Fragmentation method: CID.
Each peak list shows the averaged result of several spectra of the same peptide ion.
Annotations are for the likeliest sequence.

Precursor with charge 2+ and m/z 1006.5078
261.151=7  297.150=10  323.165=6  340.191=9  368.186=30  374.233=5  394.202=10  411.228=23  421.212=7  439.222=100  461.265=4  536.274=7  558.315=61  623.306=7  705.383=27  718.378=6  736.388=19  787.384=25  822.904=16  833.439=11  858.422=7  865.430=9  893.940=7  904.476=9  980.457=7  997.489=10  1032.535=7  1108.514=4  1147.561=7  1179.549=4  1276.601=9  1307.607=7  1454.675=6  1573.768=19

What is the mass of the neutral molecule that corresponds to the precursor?
2011.001 Da, calculated as (m/z − 1.00728) × 2.

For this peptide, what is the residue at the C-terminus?
Lysine, symbol K.

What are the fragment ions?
[(439.222, "b6"), (558.315, "y6"), (368.186, "b5"), (705.383, "y7"), (787.384, "y15++"), (411.228, "a6"), (1573.768, "y15"), (736.388, "b9"), (822.904, "y16++"), (833.439, "y8"), (997.489, "precursor-H2O++"), (297.150, "b4"), (340.191, "a5"), (904.476, "y9"), (865.430, "b10"), (1276.601, "y12"), (421.212, "b6-H2O"), (1032.535, "y10"), (980.457, "b11"), (893.940, "y18++"), (623.306, "b8"), (536.274, "b7"), (1147.561, "y11"), (858.422, "y17++"), (1307.607, "b14"), (261.151, "y3"), (1454.675, "b15"), (718.378, "b9-H2O"), (374.233, "y4"), (461.265, "y5"), (1179.549, "b13"), (1108.514, "b12")]

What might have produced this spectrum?
GPAAAAPSIEDQAQFPSLGGK, probable

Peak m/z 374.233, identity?
You are looking at y4 at m/z 374.233, which corresponds to the last 4 residues (LGGK), charge 1+.

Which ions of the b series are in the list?
b4, b5, b6, b7, b8, b9, b10, b11, b12, b13, b14 and b15.